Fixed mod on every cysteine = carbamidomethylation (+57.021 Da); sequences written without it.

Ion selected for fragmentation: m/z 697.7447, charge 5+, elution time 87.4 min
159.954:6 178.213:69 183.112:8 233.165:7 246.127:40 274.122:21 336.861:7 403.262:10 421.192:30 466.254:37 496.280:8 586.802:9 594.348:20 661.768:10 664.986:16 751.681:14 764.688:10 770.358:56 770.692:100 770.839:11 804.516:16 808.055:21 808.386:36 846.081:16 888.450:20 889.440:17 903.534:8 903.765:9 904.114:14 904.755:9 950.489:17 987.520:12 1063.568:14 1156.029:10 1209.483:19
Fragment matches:
mz,ion
246.13,a(2)
274.12,b(2)
421.19,b(3)
466.25,y(4)
594.35,y(5)
664.99,y(15)^3+
770.36,y(19)^3+
770.69,y(19)^3+ 13C
808.06,y(20)^3+
808.39,y(20)^3+ 13C
888.45,y(7)
903.77,y(23)^3+
950.49,b(7)
987.52,y(8)
1063.57,b(8)
Shortlist:
  CLFIK[GG]SSLLGSGDWHQYYDIVYMKPHGR | 0.90
Formula: C159H234N42O43S2 | Bond coverage: 11 of 27 | Protein: E3 ubiquitin-protein ligase RNF213 (RNF213, Q63HN8) | Location: 479-506 | Species: Homo sapiens

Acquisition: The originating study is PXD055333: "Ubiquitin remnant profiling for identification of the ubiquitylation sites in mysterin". The sample was obtained from Homo sapiens. Proteolysis was carried out with trypsin. These are HCD spectra acquired on Orbitrap Fusion Lumos.